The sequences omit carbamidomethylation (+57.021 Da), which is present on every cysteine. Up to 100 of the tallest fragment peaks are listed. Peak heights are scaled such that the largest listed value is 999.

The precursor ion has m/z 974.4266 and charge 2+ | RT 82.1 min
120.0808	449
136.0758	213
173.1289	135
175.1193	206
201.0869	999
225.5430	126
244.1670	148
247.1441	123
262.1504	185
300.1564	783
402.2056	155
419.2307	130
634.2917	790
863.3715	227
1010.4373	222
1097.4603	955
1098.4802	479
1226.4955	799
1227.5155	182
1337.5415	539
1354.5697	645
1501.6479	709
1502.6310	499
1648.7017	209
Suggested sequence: AEVFFQESFNDGWESR - confident, 99%
Mods: none
Precursor mass error: -2.5 ppm
Intensity explained: 79%
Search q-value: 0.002
Protein match: Calreticulin (A0A3Q7ENN1)
Location: 27-42
Taxon: Solanum lycopersicum
Peak labels:
m/z 201.0869: b2+
m/z 1097.4603: y9+
m/z 1226.4955: y10+
m/z 634.2917: y5+
m/z 300.1564: b3+
m/z 1501.6479: y12+
m/z 1354.5697: y11+
m/z 1337.5415: y11-NH3+
m/z 120.0808: imm F
m/z 863.3715: y7+
m/z 1010.4373: y8+
m/z 1648.7017: y13+
m/z 175.1193: y1+
m/z 262.1504: y2+
m/z 247.1441: int VF

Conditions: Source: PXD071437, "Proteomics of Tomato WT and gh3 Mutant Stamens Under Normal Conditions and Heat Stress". The sample is from Solanum lycopersicum. Proteomes of tomato Micro-Tom wild type and gh3 mutant stamens are compared. Stamens from 10 mm buds were sampled under normal conditions and after 5 days of heat stress. The design tests genotype and heat effects. The sample: strain: Micro-Tom; material: stamens from 10 mm floral buds. The protein sample was treated with trypsin for digestion. The instrument used was Q Exactive.